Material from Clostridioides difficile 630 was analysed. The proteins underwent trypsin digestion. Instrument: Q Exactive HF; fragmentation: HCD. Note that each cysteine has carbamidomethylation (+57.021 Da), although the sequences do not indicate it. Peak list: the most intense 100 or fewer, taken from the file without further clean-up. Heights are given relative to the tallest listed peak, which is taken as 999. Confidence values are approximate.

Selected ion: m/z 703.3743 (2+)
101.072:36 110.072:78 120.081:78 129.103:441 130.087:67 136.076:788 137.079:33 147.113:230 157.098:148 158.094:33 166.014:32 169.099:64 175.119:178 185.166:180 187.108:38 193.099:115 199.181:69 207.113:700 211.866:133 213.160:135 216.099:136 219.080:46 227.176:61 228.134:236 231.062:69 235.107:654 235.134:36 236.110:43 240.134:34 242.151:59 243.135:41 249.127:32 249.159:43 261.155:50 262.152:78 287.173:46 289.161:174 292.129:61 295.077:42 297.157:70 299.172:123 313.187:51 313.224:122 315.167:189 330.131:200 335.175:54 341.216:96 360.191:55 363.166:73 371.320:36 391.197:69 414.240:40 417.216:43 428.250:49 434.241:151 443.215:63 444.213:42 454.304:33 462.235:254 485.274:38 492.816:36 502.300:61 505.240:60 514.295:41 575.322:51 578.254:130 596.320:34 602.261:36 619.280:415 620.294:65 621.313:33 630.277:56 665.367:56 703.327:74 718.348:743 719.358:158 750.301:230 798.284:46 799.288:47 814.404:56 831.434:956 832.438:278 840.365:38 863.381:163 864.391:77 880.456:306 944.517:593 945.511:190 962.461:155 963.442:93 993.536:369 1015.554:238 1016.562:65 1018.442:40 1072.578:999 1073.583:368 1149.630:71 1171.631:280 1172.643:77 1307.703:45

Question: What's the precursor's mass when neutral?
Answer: 1404.734 Da, the result of (m/z minus 1.00728) times 2.

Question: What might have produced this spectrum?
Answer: AYVGAIIVNSENR
Assignment confidence: near certain

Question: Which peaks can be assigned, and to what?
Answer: [(175.119, "y1"), (289.161, "y2"), (505.240, "y4"), (619.280, "y5"), (718.348, "y6"), (831.434, "y7"), (944.517, "y8"), (1015.554, "y9"), (1072.578, "y10"), (1171.631, "y11"), (235.107, "b2"), (391.197, "b4"), (462.235, "b5"), (575.322, "b6"), (158.094, "y1-NH3"), (602.261, "y5-NH3"), (814.404, "y7-NH3"), (207.113, "a2"), (434.241, "a5"), (129.103, "internal VG-CO"), (157.098, "internal VG"), (185.166, "internal IV-CO"), (199.181, "internal II-CO"), (213.160, "internal IV"), (227.176, "internal II"), (228.134, "internal VGA"), (242.151, "internal GAI"), (341.216, "internal VGAI"), (136.076, "immonium Y"), (137.079, "immonium Y 13C"), (236.110, "b2 13C"), (719.358, "y6 13C"), (832.438, "y7 13C"), (1016.562, "y9 13C"), (1073.583, "y10 13C"), (1172.643, "y11 13C")]

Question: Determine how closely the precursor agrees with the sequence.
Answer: -1.5 ppm, based on a calculated m/z of 703.3753.